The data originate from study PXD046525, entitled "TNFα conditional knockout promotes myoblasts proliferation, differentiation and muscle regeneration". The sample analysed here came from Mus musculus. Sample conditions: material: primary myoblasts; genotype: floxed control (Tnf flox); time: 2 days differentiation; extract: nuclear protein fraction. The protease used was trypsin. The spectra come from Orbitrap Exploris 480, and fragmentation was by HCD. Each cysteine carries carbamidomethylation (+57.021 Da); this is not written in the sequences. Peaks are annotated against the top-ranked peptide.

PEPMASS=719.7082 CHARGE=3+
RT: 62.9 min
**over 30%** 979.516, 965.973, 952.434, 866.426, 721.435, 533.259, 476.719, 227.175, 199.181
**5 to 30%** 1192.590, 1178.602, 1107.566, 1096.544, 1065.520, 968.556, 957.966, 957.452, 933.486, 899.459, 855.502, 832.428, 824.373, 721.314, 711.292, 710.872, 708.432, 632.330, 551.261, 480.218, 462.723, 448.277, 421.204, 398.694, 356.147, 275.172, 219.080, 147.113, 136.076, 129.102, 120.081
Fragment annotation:
ion	m/z
y(1) +K	147.113
y(2) +Q	275.172
y(4) +EE	533.259
y(5) +V	632.330
y(7) +FS	866.426
y(8) +I	979.516
y(9) +Q	1107.566
y(17)^2	965.973
b(2) +LL	227.175
b(11)	1178.602
y(1)-H2O	129.102
y(17)-NH3^2	957.452
b(13)-H2O^2	710.872
a(2)	199.181
internal PSSHA	480.218
internal PSSHAA	551.261
F immonium	120.081
Putative IDs: {"LLPSSHAACLQIFSVEEQK": "90%"}
PTMs: only the fixed ones | Theoretical neutral mass: 2156.0936 Da | Error: +4.3 ppm | Intensity explained: 54% | Bonds covered: 8 of 18 | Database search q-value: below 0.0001 | Species: Mus musculus | Order not fixed by the main ion series: P3-L10, F13-S14